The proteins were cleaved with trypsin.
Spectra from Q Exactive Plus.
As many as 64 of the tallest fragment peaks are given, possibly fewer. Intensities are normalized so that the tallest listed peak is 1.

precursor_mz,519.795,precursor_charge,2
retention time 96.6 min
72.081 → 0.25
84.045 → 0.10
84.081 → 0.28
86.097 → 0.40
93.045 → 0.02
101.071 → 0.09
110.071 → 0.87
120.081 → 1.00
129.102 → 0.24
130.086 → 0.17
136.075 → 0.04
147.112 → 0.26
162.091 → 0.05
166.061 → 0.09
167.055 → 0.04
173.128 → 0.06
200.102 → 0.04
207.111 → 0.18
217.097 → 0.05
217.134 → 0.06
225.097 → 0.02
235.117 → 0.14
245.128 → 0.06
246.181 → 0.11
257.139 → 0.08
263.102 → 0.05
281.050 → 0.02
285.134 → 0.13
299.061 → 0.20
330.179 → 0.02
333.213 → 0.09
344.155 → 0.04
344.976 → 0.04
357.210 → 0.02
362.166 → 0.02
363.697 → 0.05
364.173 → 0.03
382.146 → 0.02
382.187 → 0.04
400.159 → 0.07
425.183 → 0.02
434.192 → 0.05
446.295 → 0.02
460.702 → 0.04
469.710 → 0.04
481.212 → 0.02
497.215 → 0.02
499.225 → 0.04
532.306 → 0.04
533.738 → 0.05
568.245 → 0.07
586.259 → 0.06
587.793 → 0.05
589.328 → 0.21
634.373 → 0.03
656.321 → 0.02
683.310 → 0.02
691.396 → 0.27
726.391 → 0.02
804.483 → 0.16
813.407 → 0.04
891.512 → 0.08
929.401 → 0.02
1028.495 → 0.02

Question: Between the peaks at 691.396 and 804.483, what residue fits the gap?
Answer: Subtraction gives 113.087, which matches the residue mass of leucine or isoleucine (L/I) (113.084).

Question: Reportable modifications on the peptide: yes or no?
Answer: Negative.

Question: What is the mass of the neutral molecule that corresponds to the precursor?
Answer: 1037.575 Da, calculated as (m/z − 1.00728) × 2.

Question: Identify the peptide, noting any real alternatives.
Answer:
#1 FSLGSTISVK 99%

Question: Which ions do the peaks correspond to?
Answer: 147.112 = y1, 246.181 = y2, 333.213 = y3, 446.295 = y4, 634.373 = y6, 691.396 = y7, 804.483 = y8, 891.512 = y9, 129.102 = y1-H2O, 130.086 = y1-NH3, 217.097 = b2-H2O, 330.179 = b3-H2O, 207.111 = a2, 72.081 = immonium V, 84.081 = immonium K-NH3, 86.097 = immonium L/I, 120.081 = immonium F

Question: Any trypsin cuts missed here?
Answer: No site was missed.

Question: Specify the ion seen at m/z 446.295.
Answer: Peak m/z 446.295 -> y4: the last 4 residues (ISVK), charge 1+.

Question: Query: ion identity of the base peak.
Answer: The ion immonium F accounts for m/z 120.081: the immonium ion of phenylalanine.